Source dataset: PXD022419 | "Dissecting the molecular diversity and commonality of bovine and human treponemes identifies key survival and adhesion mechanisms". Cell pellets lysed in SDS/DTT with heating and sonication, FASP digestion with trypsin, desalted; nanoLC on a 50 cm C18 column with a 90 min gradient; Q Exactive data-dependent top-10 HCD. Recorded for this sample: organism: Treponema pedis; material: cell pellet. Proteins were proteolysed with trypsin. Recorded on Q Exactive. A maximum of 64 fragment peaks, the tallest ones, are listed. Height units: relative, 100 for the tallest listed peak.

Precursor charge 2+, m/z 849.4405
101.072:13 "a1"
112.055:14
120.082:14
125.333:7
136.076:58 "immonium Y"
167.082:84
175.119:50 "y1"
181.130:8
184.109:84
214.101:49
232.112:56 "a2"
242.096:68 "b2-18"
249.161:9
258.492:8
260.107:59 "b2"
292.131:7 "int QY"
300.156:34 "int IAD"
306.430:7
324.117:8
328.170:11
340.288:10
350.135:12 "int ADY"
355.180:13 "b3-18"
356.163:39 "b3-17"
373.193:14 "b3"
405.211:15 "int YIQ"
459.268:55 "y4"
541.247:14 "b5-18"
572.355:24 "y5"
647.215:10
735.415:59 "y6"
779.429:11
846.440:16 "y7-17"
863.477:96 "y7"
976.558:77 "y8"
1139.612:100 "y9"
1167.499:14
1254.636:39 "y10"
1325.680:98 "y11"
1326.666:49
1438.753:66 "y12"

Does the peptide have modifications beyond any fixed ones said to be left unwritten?
Negative.

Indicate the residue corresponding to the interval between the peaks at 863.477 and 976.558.
The spacing comes out at 113.081. That corresponds to leucine or isoleucine (L/I), residue mass 113.084.

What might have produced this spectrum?
QMIADYIQYLGNLR - confident, 99%

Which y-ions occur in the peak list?
y1, y4, y5, y6, y7, y8, y9, y10, y11 and y12.